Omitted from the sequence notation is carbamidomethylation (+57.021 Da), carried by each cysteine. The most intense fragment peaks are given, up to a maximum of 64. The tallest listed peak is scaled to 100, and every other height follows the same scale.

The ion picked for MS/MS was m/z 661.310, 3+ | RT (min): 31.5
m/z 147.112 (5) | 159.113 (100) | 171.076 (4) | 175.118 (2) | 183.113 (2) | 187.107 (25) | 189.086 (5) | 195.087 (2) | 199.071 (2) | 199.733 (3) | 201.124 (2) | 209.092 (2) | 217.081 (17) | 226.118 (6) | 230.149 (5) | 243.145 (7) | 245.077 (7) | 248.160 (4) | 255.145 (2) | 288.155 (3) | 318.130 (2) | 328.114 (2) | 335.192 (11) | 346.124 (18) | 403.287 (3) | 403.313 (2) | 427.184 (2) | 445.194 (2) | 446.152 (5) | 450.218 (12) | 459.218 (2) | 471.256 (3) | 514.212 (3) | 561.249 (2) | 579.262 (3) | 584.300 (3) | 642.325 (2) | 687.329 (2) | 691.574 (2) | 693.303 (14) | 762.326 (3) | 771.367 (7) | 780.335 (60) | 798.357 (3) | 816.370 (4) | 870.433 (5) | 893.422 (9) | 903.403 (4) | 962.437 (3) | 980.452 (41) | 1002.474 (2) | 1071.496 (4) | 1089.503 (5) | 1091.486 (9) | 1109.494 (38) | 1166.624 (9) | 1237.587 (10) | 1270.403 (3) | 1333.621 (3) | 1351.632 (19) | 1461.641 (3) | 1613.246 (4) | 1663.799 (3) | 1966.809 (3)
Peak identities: y1 (147.11), y2 (248.16), y3 (335.19), y4 (450.22), y5 (579.26), y6 (693.30), y7 (780.34), y8 (893.42), y9 (980.45), y10 (1109.49), y11 (1237.59), y12 (1351.63), b2 (187.11), b3 (288.16), b9 (1002.47), b10 (1089.50), y2-H2O (230.15), y5-H2O (561.25), y7-H2O (762.33), y9-H2O (962.44), y10-H2O (1091.49), y12-H2O (1333.62), b5-H2O (514.21), b10-H2O (1071.50), a2 (159.11), int(ST-H2O) (171.08), int(VT-H2O) (183.11), int(ST) (189.09), int(TD-H2O) (199.07), int(VT) (201.12), int(TD) (217.08), int(NK) (243.15), int(DE) (245.08), int(TDE-H2O) (328.11), int(TDE) (346.12), int(VTDE) (445.19), int(SNED) (446.15), int(NKES) (459.22), int(EVNK) (471.26)
Top candidate: SVTDEVNKESISNEDSTK, high
Modifications: none
Calculated mass: 1980.9124 Da
Intensity explained: 85%
Backbone bonds with an ion: 14 of 17
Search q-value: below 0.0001
Neutral mass: 1980.908 Da
Residues whose order the peaks leave open: S1-V2, D4-V6

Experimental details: The origin of the sample is Schistosoma mansoni. Experimental condition: material: esophageal fragment of adult worm; time: adult, 45 days after mouse infection. The digestion used trypsin. The peptides were measured on Q Exactive HF.